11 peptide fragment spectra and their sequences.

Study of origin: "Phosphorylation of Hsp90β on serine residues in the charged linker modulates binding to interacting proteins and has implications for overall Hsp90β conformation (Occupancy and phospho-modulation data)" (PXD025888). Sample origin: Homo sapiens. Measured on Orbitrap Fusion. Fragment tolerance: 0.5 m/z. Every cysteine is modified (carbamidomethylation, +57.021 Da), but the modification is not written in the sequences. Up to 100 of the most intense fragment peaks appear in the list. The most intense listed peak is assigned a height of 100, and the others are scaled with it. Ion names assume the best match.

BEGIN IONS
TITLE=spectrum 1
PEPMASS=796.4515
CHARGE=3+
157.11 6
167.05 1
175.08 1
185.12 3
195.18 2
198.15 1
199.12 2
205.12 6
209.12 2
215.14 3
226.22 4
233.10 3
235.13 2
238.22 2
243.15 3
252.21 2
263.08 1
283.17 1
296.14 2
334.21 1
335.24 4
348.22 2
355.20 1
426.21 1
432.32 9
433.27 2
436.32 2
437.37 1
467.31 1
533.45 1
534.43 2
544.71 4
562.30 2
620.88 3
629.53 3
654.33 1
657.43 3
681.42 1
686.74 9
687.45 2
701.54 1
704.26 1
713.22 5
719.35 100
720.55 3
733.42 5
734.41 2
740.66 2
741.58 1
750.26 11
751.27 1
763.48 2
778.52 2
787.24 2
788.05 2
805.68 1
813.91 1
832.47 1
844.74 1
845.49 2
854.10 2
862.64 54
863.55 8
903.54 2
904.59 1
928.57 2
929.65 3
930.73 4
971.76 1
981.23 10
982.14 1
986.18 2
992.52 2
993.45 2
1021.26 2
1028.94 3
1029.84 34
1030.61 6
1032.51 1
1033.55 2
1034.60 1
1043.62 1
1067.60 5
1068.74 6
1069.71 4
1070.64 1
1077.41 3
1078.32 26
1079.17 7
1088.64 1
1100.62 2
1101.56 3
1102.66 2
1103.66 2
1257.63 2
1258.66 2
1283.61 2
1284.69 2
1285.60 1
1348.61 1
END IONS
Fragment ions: {"185.12": "y1", "1067.60": "y10", "750.26": "y14++", "862.64": "y16++", "930.73": "y17++", "620.88": "y17+++", "981.23": "y18++", "1029.84": "y19++", "686.74": "y19+++", "1078.32": "y20++", "719.35": "y20+++", "233.10": "b2", "215.14": "b2-H2O", "205.12": "a2", "733.42": "a7"}
Rank 1: TMPPTK[Label:13C(6)15N(2)]PQPPAR[Label:13C(6)15N(4)]PPPPVLPANR[Label:13C(6)15N(4)] [99%]

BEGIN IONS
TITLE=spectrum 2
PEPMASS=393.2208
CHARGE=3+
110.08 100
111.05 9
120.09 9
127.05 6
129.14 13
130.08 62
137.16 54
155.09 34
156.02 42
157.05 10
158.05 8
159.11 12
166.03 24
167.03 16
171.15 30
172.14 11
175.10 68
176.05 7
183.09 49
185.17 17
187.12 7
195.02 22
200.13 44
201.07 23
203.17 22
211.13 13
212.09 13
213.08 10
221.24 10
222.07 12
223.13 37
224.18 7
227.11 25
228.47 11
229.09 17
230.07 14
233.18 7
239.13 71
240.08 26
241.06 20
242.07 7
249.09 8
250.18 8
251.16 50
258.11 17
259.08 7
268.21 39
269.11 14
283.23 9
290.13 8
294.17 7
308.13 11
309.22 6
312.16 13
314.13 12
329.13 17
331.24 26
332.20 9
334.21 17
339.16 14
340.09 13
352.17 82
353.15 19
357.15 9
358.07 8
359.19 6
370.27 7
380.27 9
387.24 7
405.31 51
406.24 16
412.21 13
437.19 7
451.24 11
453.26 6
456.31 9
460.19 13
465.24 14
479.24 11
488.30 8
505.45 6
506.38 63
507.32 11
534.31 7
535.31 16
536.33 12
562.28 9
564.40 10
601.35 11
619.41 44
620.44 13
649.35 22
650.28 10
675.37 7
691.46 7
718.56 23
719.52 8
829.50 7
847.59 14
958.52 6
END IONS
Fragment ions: {"155.09": "y1", "268.21": "y2", "405.31": "y3", "506.38": "y4", "619.41": "y5", "718.56": "y6", "847.59": "y7", "203.17": "b2", "331.24": "b3", "460.19": "b4", "137.16": "y1-H2O", "829.50": "y7-H2O", "314.13": "b3-NH3", "175.10": "a2", "488.30": "y8++ or y4-H2O", "110.08": "Imm-H", "406.24": "y3 iso1", "507.32": "y4 iso1", "620.44": "y5 iso1", "719.52": "y6 iso1"}
Rank 1: MAQEVLTHLK[Label:13C(6)15N(2)] [99%]

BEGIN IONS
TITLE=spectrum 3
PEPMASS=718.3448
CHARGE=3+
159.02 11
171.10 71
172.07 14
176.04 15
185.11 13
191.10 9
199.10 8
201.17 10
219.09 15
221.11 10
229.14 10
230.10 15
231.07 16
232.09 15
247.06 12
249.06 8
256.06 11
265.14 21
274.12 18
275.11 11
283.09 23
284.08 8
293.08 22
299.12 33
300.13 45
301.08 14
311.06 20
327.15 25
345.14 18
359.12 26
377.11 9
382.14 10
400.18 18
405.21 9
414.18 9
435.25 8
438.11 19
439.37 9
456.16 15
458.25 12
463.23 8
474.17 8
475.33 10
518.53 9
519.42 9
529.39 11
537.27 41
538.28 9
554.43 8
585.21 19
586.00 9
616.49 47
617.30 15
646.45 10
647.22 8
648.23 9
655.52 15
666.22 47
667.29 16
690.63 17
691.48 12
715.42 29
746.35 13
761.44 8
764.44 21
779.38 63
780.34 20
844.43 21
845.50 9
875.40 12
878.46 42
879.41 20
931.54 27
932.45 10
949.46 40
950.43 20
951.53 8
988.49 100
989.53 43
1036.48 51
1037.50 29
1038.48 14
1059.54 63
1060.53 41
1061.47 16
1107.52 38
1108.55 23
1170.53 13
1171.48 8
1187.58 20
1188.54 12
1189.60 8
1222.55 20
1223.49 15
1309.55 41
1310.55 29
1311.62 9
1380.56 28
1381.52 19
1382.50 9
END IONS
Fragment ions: {"185.11": "y1", "299.12": "y2", "400.18": "y3", "537.27": "y4", "666.22": "y5", "779.38": "y6", "878.46": "y7", "949.46": "y8", "475.33": "y8++", "1036.48": "y9", "1107.52": "y10", "554.43": "y10++", "1222.55": "y11", "1309.55": "y12", "655.52": "y12++", "1380.56": "y13", "764.44": "y14++", "171.10": "b2", "300.13": "b3", "463.23": "b4", "844.43": "b7", "382.14": "y3-H2O", "648.23": "y5-H2O", "761.44": "y6-H2O", "435.25": "a4", "538.28": "y4 iso1", "667.29": "y5 iso1", "780.34": "y6 iso1", "845.50": "b7 iso1", "879.41": "y7 iso1", "950.43": "y8 iso1", "1037.50": "y9 iso1", "1108.55": "y10 iso1", "1223.49": "y11 iso1", "1310.55": "y12 iso1", "1381.52": "y13 iso1"}
Rank 1: AVEYYFASDASAVIEHTNR[Label:13C(6)15N(4)] [99%]

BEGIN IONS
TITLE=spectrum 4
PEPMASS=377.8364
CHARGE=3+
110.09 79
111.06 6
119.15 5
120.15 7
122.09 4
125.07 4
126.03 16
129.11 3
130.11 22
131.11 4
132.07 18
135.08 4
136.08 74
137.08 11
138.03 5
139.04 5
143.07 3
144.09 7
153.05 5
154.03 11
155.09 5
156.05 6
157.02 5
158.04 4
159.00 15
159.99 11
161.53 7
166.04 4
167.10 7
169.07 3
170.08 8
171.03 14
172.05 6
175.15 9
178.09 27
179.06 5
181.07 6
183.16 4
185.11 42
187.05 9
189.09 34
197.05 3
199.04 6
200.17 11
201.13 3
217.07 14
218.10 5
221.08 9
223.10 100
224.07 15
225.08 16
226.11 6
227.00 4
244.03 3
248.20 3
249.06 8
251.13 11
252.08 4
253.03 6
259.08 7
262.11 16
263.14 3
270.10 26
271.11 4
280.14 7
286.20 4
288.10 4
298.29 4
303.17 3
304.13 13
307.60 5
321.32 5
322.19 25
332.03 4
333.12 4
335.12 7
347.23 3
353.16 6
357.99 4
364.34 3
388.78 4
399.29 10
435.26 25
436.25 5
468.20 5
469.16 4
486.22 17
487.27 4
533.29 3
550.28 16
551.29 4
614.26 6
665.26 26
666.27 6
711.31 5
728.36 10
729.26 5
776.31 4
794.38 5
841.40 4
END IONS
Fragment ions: {"185.11": "y1", "322.19": "y2", "435.26": "y3", "550.28": "y4", "665.26": "y5", "794.38": "y6", "251.13": "b2", "304.13": "y2-H2O", "225.08": "b4-H2O++", "223.10": "a2", "110.09": "Imm-H", "136.08": "Imm-Y", "436.25": "y3 iso1", "551.29": "y4 iso1", "666.27": "y5 iso1"}
Rank 1: SYSEDDIHR[Label:13C(6)15N(4)] [99%]

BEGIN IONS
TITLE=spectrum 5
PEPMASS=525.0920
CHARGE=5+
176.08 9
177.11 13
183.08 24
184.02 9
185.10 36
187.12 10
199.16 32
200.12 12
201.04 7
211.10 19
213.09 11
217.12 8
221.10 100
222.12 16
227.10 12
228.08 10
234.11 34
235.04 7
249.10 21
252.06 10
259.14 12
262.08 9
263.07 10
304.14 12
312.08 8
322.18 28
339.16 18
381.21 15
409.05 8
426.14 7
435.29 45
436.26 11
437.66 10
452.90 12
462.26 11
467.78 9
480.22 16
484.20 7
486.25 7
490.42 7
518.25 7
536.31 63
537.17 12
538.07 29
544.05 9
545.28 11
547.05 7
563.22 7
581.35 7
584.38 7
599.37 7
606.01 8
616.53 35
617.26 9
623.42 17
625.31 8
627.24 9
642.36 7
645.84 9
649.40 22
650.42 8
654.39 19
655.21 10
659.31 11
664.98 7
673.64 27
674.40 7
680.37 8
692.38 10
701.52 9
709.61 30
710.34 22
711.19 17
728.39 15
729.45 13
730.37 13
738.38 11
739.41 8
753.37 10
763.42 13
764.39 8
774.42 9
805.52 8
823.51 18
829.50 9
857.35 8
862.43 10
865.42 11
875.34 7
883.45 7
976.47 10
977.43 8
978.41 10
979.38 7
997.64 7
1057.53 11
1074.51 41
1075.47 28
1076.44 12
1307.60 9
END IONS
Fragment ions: {"185.10": "y1", "322.18": "y2", "435.29": "y3", "536.31": "y4", "649.40": "y5", "763.42": "y6", "862.43": "y7", "1074.51": "y9", "606.01": "y10++", "654.39": "y11++", "249.10": "b2", "728.39": "b6", "829.50": "b7", "976.47": "b8", "774.42": "b13++", "304.14": "y2-H2O", "518.25": "y4-H2O", "1057.53": "y9-NH3", "709.61": "y12-H2O++", "710.34": "b6-H2O", "221.10": "a2", "436.26": "y3 iso1", "537.17": "y4 iso1", "650.42": "y5 iso1", "764.39": "y6 iso1", "1075.47": "y9 iso1"}
Rank 1: TFEDK[Label:13C(6)15N(2)]VTFPLQPK[Label:13C(6)15N(2)]PDVNLTIHR[Label:13C(6)15N(4)] [99%]

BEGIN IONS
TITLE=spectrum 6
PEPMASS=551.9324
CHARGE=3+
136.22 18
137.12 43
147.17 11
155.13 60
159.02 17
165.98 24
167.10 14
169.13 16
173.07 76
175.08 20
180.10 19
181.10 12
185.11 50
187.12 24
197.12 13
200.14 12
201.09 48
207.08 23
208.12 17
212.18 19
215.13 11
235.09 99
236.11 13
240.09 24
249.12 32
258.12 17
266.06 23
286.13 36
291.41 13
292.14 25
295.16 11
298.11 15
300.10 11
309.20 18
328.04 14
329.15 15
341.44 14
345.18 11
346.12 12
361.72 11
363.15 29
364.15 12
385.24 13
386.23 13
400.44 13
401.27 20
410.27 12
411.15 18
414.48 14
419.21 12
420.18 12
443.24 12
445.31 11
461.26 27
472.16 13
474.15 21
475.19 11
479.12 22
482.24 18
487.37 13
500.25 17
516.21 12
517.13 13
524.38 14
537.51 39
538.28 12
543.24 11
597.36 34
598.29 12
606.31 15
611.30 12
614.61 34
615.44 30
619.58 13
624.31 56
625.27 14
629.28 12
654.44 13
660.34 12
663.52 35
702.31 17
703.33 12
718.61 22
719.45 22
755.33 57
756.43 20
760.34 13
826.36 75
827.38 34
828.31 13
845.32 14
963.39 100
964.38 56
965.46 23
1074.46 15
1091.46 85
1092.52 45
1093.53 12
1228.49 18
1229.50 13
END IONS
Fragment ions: {"185.11": "y1", "298.11": "y2", "461.26": "y3", "624.31": "y4", "755.33": "y5", "826.36": "y6", "963.39": "y7", "482.24": "y7++", "1091.46": "y8", "1228.49": "y9", "614.61": "y9++", "663.52": "y10++", "201.09": "b2", "329.15": "b3", "346.12": "b6++", "516.21": "b9++", "597.36": "b10++", "443.24": "y3-H2O", "173.07": "a2", "625.27": "y4 iso1", "756.43": "y5 iso1", "827.38": "y6 iso1", "964.38": "y7 iso1", "1092.52": "y8 iso1", "1229.50": "y9 iso1"}
Rank 1: AEQPHQHAMYYLR[Label:13C(6)15N(4)] [99%]

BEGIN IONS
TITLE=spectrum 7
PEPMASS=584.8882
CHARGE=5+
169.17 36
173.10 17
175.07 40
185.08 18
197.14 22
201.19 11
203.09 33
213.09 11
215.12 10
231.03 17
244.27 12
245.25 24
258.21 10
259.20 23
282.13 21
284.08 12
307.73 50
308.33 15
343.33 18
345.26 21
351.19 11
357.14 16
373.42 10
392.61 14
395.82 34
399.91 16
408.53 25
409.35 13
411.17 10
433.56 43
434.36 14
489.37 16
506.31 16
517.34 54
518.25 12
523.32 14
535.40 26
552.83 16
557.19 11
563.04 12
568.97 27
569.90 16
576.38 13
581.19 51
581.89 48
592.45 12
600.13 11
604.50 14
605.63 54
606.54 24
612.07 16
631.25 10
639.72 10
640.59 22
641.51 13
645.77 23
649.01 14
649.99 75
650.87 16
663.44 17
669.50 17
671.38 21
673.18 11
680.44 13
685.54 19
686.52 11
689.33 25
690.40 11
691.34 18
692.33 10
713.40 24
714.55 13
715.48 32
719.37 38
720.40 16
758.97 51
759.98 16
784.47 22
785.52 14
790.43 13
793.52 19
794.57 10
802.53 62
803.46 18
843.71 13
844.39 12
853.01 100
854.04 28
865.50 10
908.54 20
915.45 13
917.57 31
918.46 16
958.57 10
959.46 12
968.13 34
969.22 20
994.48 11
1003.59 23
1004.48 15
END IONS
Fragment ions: {"185.08": "y1", "282.13": "y2", "592.45": "y5", "689.33": "y6", "790.43": "y7", "395.82": "y7++", "517.34": "y9++", "649.99": "y12++", "715.48": "y13++", "758.97": "y14++", "802.53": "y15++", "853.01": "y16++", "917.57": "y17++", "968.13": "y18++", "1003.59": "y19++", "203.09": "b2", "357.14": "b4", "523.32": "b5", "719.37": "b7", "915.45": "b9", "175.07": "a2", "690.40": "y6 iso1", "720.40": "b7 iso1"}
Rank 1: DSPGR[Label:13C(6)15N(4)]PVPVATETSSMHGANETPSGR[Label:13C(6)15N(4)]PR[Label:13C(6)15N(4)] [99%]

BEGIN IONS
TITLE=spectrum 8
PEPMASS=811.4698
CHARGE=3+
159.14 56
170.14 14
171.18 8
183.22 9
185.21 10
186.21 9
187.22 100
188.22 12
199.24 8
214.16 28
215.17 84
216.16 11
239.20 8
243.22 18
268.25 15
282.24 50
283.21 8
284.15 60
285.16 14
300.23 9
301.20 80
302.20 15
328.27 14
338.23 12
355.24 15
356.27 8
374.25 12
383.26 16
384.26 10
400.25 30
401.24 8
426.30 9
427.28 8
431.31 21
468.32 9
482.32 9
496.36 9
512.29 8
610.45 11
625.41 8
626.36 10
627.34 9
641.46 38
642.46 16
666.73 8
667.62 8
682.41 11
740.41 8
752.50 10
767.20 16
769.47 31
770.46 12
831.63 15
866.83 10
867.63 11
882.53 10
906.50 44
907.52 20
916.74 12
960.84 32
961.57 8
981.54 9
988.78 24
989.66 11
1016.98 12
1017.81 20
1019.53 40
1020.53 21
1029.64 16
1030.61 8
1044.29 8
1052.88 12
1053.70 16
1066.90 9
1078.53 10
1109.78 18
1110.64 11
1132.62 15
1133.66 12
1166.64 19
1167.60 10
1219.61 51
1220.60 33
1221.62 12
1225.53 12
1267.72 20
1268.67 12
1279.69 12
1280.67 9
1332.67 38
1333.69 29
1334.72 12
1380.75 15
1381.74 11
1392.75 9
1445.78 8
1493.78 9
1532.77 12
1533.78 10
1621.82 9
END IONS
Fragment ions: {"268.25": "y2", "431.31": "y3", "641.46": "y5", "769.47": "y6", "882.53": "y7", "1029.64": "y8", "1166.64": "y9", "1267.72": "y10", "1380.75": "y11", "1493.78": "y12", "960.84": "y17++", "1066.90": "y19++", "301.20": "b2", "400.25": "b3", "752.50": "y6-NH3", "284.15": "b2-NH3", "159.14": "Imm-W", "401.24": "b3 iso1", "642.46": "y5 iso1", "770.46": "y6 iso1", "1030.61": "y8 iso1", "1167.60": "y9 iso1", "1268.67": "y10 iso1", "1381.74": "y11 iso1"}
Rank 1: WNVLGLQGALLTHFLQPIYLK[Label:13C(6)15N(2)] [99%]

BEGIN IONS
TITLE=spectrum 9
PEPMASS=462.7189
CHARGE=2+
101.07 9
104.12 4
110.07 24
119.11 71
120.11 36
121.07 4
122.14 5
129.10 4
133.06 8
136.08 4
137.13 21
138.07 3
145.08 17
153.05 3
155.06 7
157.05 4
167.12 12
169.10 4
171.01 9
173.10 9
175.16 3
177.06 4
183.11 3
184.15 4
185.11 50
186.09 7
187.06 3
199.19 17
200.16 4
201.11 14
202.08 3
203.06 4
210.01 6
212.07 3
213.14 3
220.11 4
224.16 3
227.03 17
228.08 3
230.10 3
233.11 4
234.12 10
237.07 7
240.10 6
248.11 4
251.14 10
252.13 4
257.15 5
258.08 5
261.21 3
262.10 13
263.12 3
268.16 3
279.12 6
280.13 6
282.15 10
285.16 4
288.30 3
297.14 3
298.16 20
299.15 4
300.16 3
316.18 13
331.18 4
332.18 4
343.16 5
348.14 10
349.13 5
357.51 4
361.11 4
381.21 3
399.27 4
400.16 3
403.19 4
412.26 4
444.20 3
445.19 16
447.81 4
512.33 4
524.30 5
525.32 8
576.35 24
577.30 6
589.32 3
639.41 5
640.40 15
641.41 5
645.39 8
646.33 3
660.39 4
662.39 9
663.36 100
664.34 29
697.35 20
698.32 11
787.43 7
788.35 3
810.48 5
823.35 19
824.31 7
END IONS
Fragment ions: {"185.11": "y1", "316.18": "y2", "576.35": "y4", "663.36": "y5", "823.35": "y6", "262.10": "b2", "167.12": "y1-H2O", "298.16": "y2-H2O", "445.19": "y3-H2O", "645.39": "y5-H2O", "331.18": "b3-H2O", "444.20": "b4-H2O", "234.12": "a2", "104.12": "Imm-M", "120.11": "Imm-F", "577.30": "y4 iso1", "664.34": "y5 iso1", "824.31": "y6 iso1"}
Rank 1: TCSLFMR[Label:13C(6)15N(4)] [98%]

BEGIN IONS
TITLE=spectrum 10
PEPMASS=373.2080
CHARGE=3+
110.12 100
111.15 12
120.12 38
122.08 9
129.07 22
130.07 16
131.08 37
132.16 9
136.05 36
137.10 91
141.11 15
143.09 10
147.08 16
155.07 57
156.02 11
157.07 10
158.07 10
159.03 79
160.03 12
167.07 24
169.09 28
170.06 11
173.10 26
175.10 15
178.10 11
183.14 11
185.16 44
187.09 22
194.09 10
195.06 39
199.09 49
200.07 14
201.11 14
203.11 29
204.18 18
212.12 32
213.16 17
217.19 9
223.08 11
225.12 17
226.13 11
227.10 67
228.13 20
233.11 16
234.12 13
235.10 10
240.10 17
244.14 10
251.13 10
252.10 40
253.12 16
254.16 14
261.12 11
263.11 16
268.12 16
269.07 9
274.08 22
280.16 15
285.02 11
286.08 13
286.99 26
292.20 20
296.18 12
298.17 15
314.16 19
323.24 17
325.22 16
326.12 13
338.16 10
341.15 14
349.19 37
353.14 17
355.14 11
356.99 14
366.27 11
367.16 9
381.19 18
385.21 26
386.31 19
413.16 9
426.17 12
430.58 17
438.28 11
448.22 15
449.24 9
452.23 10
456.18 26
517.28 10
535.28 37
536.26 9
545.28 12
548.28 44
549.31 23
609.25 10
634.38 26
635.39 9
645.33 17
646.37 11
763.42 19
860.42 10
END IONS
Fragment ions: {"155.07": "y1", "292.20": "y2", "349.19": "y3", "448.22": "y4", "535.28": "y5", "268.12": "y5++", "634.38": "y6", "212.12": "y6+++", "763.42": "y7", "860.42": "y8", "187.09": "b2", "355.14": "b4", "385.21": "b8++", "137.10": "y1-H2O", "159.03": "a2", "110.12": "Imm-H", "536.26": "y5 iso1", "635.39": "y6 iso1"}
Rank 1: VSAPEVSVGHK[Label:13C(6)15N(2)] [99%]

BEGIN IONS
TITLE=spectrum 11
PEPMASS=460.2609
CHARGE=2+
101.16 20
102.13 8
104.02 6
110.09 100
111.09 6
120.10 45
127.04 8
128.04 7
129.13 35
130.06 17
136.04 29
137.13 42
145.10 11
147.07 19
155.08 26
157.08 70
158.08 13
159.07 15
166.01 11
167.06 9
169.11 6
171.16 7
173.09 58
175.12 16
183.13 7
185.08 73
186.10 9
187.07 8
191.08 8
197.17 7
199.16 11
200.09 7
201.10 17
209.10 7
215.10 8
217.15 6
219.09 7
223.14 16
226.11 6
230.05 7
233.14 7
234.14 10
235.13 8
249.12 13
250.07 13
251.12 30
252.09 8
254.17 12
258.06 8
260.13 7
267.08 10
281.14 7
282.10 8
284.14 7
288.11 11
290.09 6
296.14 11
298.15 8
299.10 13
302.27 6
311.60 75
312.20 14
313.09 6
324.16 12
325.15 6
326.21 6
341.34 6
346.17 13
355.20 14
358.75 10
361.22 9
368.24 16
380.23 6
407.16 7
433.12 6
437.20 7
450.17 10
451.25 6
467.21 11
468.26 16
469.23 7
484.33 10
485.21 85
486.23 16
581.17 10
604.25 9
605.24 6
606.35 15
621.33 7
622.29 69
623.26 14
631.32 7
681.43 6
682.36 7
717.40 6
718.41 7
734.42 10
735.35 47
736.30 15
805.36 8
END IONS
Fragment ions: {"299.10": "y2", "485.21": "y3", "622.29": "y4", "311.60": "y4++", "735.35": "y5", "298.15": "b3", "621.33": "b5", "282.10": "y2-NH3", "467.21": "y3-H2O", "717.40": "b6-H2O", "157.08": "a2", "185.08": "y1 or b2", "368.24": "y5++ or b6++", "110.09": "Imm-H", "159.07": "Imm-W", "486.23": "y3 iso1", "623.26": "y4 iso1", "736.30": "y5 iso1"}
Rank 1: ALLHWNR[Label:13C(6)15N(4)] [99%]